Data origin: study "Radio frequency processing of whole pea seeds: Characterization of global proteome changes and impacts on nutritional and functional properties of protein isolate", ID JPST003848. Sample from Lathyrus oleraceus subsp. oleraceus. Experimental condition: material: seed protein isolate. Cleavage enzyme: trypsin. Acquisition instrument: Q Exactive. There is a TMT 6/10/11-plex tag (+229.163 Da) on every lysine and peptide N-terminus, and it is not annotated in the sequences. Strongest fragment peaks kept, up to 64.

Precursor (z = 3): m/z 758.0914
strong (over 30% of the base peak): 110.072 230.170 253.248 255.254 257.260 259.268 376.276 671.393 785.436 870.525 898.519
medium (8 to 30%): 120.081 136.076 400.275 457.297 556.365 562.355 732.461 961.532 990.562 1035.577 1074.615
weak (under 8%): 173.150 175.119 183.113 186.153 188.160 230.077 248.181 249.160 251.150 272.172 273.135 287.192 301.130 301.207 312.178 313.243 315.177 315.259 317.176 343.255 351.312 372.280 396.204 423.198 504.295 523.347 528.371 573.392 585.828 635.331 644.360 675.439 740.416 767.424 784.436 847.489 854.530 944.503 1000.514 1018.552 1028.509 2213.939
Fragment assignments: 376.28 [y1+] | 562.36 [y2+] | 675.44 [y3+] | 732.46 [y4+] | 847.49 [y5+] | 961.53 [y6+] | 1074.62 [y7+] | 287.19 [b1+] | 400.28 [b2+] | 457.30 [b3+] | 556.37 [b4+] | 671.39 [b5+] | 785.44 [b6+] | 898.52 [b7+] | 1035.58 [b8+] | 944.50 [y6-NH3+] | 767.42 [b6-H2O+] | 1018.55 [b8-NH3+] | 372.28 [a2+] | 528.37 [a4+] | 870.53 [a7+] | 230.08 [int. DN] | 251.15 [int. LH] | 273.14 [int. HY-CO] | 301.13 [int. HY] | 110.07 [immonium H] | 136.08 [immonium Y] | 230.17 [intact tag]
What it could be:
1) GIGVDNLHYLNDGLWK | very strong, 99%
Elemental formula: C99[13C]8H164N24[15N]2O28; Matched intensity: 64%; Protein match: PUA domain-containing protein (KIW84_034784, A0A9D4XZI6); Residues: 196-211; Species: Pisum sativum